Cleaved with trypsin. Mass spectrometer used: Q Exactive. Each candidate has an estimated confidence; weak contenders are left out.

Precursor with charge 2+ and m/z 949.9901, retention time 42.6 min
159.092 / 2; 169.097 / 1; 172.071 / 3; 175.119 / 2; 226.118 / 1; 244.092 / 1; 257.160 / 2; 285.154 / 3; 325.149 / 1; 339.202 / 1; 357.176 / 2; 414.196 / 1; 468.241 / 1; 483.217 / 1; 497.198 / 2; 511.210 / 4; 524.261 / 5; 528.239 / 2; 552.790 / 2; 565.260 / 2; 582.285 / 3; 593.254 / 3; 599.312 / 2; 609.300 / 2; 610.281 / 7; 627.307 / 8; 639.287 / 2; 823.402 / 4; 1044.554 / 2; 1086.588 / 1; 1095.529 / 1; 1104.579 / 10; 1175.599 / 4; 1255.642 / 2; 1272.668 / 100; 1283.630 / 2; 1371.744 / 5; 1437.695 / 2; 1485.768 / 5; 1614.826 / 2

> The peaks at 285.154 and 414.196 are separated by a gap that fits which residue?
Measured gap 129.042 versus residue mass 129.043: a match to glutamate (E).

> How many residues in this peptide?
Peptide length = 17 residues.

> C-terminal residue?
That is arginine (R).

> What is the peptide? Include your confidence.
1. GNIENVPAPAIAIDYWR - firm, 99%

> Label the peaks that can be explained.
y(11) 1272.67; y(9) 1104.58; b(6) 627.31; b(6)-NH3 610.28; y(12) 1371.74; y(13) 1485.77; y(3) 524.26; y(10) 1175.60; y(6) 823.40; b(5)-NH3 511.21; b(3) 285.15; b(2) 172.07; internal NIE 357.18; y(11)-NH3 1255.64; y(1) 175.12; y(9)²⁺ 552.79; b(6)-H2O 609.30; b(5) 528.24; y(14) 1614.83; a(6) 599.31; W immonium 159.09; a(3) 257.16; y(4) 639.29; b(4) 414.20; internal PA 169.10; internal EN 244.09; y(9)-H2O 1086.59

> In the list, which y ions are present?
y1, y3, y4, y6, y9, y10, y11, y12, y13 and y14.